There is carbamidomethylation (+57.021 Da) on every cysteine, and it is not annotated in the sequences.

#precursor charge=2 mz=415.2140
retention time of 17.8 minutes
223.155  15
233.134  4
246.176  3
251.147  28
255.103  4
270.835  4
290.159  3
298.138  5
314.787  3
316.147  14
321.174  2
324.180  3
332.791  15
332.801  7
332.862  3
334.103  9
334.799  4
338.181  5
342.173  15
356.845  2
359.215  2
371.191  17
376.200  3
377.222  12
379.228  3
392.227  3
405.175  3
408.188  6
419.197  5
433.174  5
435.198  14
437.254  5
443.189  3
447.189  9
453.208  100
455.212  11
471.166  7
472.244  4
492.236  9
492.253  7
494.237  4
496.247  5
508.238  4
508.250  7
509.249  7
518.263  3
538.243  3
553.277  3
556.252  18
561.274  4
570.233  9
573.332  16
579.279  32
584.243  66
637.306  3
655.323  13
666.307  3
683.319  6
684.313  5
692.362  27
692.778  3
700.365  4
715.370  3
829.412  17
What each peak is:
m/z 246.176: y2 +VK
m/z 377.222: y3 +M
m/z 492.253: y4 +D
m/z 579.279: y5 +S
m/z 692.362: y6 +L
m/z 251.147: b2 +HL
m/z 338.181: b3 +S
m/z 453.208: b4 +D
m/z 584.243: b5 +M
m/z 683.319: b6 +V
m/z 561.274: y5-H2O
m/z 435.198: b4-H2O
m/z 223.155: a2
m/z 556.252: a5
m/z 655.323: a6
m/z 298.138: internal LSD-H2O
m/z 316.147: internal LSD
m/z 334.103: internal SDM
m/z 433.174: internal SDMV
m/z 447.189: internal LSDM
What it could be: {"HLSDMVK": "near certain, 99%"}
Molecular formula: C35H60N10O11S
Theoretical neutral mass: 828.4164 Da
Error: -3.5 ppm
Explained intensity: 61%
Protein match: Methyl-accepting chemotaxis protein (CCNA_00543, A0A0H3C4X3)
Protein's organism: Caulobacter vibrioides
Precursor neutral mass: 828.413 Da

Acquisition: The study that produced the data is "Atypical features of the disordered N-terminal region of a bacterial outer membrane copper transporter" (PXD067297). Sample origin: Caulobacter vibrioides NA1000. Digested with trypsin. Instrument used: timsTOF Pro.